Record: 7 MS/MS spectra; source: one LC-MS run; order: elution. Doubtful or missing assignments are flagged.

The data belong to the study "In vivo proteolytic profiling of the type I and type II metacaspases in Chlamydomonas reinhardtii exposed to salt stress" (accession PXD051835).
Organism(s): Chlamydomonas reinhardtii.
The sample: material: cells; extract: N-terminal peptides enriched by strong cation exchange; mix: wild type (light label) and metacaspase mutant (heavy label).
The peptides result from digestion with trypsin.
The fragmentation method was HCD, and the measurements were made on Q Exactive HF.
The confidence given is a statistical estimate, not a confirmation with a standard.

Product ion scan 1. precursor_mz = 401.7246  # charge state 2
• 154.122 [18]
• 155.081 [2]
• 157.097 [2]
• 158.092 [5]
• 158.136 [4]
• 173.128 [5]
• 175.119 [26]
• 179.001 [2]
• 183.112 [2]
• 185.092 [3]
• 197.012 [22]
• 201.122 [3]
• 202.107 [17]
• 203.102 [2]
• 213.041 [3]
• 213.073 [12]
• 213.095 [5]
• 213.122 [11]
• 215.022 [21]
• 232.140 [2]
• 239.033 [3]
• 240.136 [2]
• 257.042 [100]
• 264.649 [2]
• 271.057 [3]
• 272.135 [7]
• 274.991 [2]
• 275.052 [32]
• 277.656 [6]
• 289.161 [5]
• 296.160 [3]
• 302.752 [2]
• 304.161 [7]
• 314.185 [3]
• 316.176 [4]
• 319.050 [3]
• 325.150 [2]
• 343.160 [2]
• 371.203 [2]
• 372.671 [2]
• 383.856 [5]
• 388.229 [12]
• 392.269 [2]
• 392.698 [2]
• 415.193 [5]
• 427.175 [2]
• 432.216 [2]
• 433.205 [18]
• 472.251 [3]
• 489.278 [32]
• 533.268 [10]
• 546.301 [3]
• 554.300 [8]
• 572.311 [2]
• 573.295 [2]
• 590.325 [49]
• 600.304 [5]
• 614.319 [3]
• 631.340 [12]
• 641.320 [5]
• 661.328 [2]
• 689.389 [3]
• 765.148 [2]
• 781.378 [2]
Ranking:
1. [+42.0106]-AVTTVNR [very strong]
Monoisotopic mass: 801.4345 Da; Precursor error: +0.2 ppm; Share of listed intensity explained: 29%; Bonds covered: 6 of 6; Neutral mass: 801.435 Da
Peak annotations:
* 175.12 = y1
* 289.16 = y2
* 388.23 = y3
* 489.28 = y4
* 590.33 = y5
* 689.39 = y6
* 213.12 = b2
* 158.09 = y1-NH3
* 272.14 = y2-NH3
* 371.20 = y3-NH3
* 472.25 = y4-NH3
* 572.31 = y5-H2O
* 573.30 = y5-NH3
* 296.16 = b3-H2O

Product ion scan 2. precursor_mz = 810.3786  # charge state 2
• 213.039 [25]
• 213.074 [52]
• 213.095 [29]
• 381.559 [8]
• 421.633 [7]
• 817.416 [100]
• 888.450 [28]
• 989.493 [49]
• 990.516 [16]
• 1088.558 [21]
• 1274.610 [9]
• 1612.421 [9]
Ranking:
1. EDTGEVTAPGASQTTR [strong]
Monoisotopic mass: 1618.7435 Da; Precursor error: -0.5 ppm; Share of listed intensity explained: 59%; Bonds covered: 5 of 15; Neutral mass: 1618.743 Da
Peak annotations:
* 817.42 = y8
* 888.45 = y9
* 989.49 = y10
* 1088.56 = y11
* 1274.61 = y13

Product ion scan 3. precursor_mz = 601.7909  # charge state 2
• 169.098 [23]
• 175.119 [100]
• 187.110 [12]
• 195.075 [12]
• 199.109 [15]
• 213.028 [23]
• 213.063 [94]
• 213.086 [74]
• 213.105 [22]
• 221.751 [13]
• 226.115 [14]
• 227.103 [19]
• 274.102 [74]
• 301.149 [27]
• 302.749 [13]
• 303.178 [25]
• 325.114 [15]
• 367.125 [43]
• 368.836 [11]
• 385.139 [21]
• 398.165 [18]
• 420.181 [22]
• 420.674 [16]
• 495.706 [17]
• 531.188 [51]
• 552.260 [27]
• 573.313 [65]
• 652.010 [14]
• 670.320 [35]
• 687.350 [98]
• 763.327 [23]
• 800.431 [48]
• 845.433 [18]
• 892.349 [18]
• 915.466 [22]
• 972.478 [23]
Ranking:
1. [+42.0106]-STGDLNGNVQR [very strong]
Monoisotopic mass: 1201.5687 Da; Precursor error: -1.2 ppm; Share of listed intensity explained: 50%; Bonds covered: 7 of 10; Neutral mass: 1201.567 Da
Peak annotations:
* 175.12 = y1
* 303.18 = y2
* 573.31 = y5
* 687.35 = y6
* 800.43 = y7
* 915.47 = y8
* 972.48 = y9
* 670.32 = y6-NH3
* 213.09 = b2-H2O
* 385.14 = b4-H2O
* 274.10 = TGD internal

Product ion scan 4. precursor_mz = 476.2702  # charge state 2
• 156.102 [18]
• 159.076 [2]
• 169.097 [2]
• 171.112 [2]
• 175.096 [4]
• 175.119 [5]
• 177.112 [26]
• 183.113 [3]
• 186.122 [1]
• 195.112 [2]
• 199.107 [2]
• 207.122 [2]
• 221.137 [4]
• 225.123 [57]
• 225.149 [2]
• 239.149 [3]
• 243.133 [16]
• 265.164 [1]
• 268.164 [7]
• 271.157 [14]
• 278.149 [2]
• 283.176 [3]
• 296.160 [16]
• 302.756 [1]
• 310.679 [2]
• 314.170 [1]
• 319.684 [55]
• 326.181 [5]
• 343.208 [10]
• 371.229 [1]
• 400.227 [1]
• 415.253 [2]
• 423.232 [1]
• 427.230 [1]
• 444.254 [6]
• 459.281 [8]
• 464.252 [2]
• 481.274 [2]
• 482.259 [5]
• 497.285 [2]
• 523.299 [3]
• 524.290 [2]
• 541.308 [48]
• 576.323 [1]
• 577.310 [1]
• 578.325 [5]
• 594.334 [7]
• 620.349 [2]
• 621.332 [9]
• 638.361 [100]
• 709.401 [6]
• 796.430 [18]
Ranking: unidentified
Neutral mass: 950.526 Da

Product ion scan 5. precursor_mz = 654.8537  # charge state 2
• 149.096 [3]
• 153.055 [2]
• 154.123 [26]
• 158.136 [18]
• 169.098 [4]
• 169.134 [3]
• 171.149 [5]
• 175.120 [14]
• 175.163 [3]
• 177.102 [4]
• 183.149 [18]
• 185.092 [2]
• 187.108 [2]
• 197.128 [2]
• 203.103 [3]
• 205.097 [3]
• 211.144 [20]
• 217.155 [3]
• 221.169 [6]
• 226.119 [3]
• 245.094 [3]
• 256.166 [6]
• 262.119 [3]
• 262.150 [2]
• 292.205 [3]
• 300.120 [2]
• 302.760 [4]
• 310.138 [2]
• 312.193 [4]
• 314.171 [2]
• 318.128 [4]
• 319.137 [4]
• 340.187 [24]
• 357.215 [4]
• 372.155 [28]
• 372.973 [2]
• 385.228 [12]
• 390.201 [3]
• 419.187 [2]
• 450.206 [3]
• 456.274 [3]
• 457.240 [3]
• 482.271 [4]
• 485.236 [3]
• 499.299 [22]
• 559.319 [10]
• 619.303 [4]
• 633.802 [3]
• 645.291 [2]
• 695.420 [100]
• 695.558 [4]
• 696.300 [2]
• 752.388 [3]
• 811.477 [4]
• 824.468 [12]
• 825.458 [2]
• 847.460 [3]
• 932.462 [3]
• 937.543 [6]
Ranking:
1. [-17.0265]-QYPLEPVPGAVR [weak]
Neutral mass: 1307.693 Da
Peak annotations:
* 175.12 = y1
* 499.30 = y5
* 695.42 = y7
* 824.47 = y8
* 937.54 = y9
* 372.16 = b3
* 485.24 = b4
* 482.27 = y5-NH3
* 169.13 = PV-CO internal
* 183.15 = PL-CO internal
* 197.13 = PV internal
* 211.14 = PL internal
* 226.12 = PGA internal
* 340.19 = PLE internal

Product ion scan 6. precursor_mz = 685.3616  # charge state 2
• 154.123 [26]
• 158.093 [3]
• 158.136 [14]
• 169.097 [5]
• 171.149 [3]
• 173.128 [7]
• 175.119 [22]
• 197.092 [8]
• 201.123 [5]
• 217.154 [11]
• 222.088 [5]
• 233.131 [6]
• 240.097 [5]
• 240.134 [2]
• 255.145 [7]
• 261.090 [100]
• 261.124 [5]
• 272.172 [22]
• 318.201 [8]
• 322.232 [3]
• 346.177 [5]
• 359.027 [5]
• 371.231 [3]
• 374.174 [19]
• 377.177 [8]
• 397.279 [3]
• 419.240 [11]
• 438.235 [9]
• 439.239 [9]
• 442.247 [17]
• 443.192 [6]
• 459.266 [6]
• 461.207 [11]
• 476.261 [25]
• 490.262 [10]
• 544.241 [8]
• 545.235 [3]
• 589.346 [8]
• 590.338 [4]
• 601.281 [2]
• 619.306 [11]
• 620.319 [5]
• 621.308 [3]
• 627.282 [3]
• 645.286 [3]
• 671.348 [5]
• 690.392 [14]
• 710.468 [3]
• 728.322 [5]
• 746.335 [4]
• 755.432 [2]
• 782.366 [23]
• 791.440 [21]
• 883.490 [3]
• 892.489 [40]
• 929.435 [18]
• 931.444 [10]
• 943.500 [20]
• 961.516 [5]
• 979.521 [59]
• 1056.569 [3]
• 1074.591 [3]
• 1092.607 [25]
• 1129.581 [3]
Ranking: no confident match
Neutral mass: 1368.709 Da

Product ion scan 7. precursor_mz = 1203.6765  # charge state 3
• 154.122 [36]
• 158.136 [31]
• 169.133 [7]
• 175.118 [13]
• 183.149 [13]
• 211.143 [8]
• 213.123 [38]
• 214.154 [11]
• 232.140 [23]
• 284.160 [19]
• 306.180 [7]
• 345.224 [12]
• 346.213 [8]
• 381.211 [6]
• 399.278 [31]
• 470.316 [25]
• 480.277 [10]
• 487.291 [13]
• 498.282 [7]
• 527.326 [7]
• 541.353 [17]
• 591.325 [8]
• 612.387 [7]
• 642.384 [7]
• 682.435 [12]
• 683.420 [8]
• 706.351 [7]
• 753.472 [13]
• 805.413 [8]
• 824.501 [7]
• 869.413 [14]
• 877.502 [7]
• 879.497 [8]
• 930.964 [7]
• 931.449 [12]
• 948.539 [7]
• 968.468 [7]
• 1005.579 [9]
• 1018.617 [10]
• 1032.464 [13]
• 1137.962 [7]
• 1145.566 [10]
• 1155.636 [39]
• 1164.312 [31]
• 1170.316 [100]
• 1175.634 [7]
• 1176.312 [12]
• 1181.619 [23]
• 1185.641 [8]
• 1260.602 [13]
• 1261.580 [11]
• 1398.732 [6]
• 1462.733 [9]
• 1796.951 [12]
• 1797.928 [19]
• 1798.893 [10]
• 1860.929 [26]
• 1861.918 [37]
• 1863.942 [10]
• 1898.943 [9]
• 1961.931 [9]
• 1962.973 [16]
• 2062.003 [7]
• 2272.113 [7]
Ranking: no peptide assigned
Neutral mass: 3608.008 Da